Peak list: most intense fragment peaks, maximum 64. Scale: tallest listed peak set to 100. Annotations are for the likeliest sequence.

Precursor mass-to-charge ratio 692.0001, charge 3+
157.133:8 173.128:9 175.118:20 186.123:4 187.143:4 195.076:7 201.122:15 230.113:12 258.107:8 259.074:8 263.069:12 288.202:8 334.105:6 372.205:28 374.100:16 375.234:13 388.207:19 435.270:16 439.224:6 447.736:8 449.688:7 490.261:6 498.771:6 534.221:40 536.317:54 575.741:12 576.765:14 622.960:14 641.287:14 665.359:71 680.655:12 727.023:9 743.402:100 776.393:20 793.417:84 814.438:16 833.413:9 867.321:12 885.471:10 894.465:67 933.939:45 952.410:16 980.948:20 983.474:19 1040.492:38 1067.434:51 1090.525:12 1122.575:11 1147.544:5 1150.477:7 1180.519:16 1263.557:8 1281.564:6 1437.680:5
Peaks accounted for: {"y1 +R": 175.118, "y2 +I": 288.202, "y3 +F": 435.270, "y4 +T": 536.317, "y5 +E": 665.359, "y6 +Q": 793.417, "y7 +T": 894.465, "y7(2+)": 447.736, "y9 +DL": 1122.575, "y12 +DAE": 1437.680, "y17(2+)": 980.948, "b2 +LS": 201.122, "b9": 952.410, "b10 +D": 1067.434, "b10(2+)": 534.221, "b11 +L": 1180.519, "b12 +T": 1281.564, "b12(2+)": 641.287, "y6-NH3": 776.393, "y6-H2O(2+)": 388.207, "y7-NH3(2+)": 439.224, "b12-H2O": 1263.557, "a2": 173.128, "TQ internal": 230.113, "QE internal": 258.107}
Leading candidate: LSGNQHDAEDLTQETFIR (secure, 99%)
Modifications: none | Chemical formula: C87H136N26O33 | Monoisotopic mass: 2072.9763 Da | Precursor error: +1.0 ppm | Explained intensity: 57% | Bond coverage: 12 of 17 | Organism: Mycolicibacterium smegmatis | Residues the ladder does not order: G3-H6, D7-E9
Likely co-fragmented peptide: KNHEEEMLALRGQTGGDVNVEM[Oxidation]DAAPGVDLSR (5+), giving y3 375.234, y4 490.261, y7 743.402, y8 814.438, y9 885.471, y11 1147.544

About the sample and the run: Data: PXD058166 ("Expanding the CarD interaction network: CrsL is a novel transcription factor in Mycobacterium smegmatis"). The sample analysed here came from Mycolicibacterium smegmatis. Sample conditions: material: cells; genotype: CarD-FLAG; treatment: anhydrotetracycline induction; dose: 1 ng/mL anhydrotetracycline; time: exponential phase (6 h); medium: Middlebrook 7H9 with 0.2% glycerol and 0.05% Tween 80; extract: anti-FLAG immunoprecipitation eluate. The enzyme used for digestion was trypsin. Peptides were fragmented with HCD and the spectra were recorded on Orbitrap Fusion Lumos.